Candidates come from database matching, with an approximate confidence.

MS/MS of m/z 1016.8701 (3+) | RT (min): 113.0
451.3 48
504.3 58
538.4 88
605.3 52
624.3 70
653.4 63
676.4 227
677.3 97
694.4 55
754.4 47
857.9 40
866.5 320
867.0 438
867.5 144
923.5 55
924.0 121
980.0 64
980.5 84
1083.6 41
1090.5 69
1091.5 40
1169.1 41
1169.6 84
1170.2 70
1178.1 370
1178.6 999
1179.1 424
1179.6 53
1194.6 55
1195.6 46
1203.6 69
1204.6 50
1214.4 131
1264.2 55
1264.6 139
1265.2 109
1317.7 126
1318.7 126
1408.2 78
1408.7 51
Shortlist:
* M[+15.9949]SSSITAPEGIINPPIDELLEATDSK[+304.2071], probability 90%
Mods: oxidation on M1 and a TMTpro tag on K26
Formula: C125[13C]7H219N29[15N]2O48S
Precursor mass error: +11.1 ppm
Explained intensity: 57%
Bonds covered: 9 of 25
Protein: DNA-directed RNA polymerase subunit omega (rpoZ, A0A291Q3J2)
Order not shown by the fragments: M1-I5, T6-A7, P8-I11, P14-A22
Peak assignments:
451.3  y1
504.3  b5-H2O
538.4  y2
605.3  b6-H2O
653.4  y3
676.4  b7-H2O
677.3  b7-H2O isotope
694.4  b7
754.4  y4
867.0  y13++
923.5  y14++
980.5  y15++
1090.5  b11
1091.5  b11 isotope
1169.6  y19-NH3++ or y19-H2O++
1178.6  y19++
1203.6  b12
1204.6  b12 isotope
1264.6  y21++
1317.7  b13
1318.7  b13 isotope

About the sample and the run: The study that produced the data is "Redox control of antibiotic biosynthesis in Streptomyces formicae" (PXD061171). Source species: Streptomyces formicae. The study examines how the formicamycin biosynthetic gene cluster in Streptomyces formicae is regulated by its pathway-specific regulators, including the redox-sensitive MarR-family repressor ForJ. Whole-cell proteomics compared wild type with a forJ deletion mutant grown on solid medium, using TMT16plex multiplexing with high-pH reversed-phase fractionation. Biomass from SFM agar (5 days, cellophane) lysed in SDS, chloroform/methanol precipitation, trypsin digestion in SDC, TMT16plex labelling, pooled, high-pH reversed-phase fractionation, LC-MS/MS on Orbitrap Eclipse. Recorded for this sample: material: whole-cell biomass; medium: SFM agar; time: 5 days growth. Enzymatic digestion was performed using trypsin. MS/MS on Orbitrap Eclipse, fragmentation by CID. Fragments were measured at unit resolution, so match them within 0.5 m/z.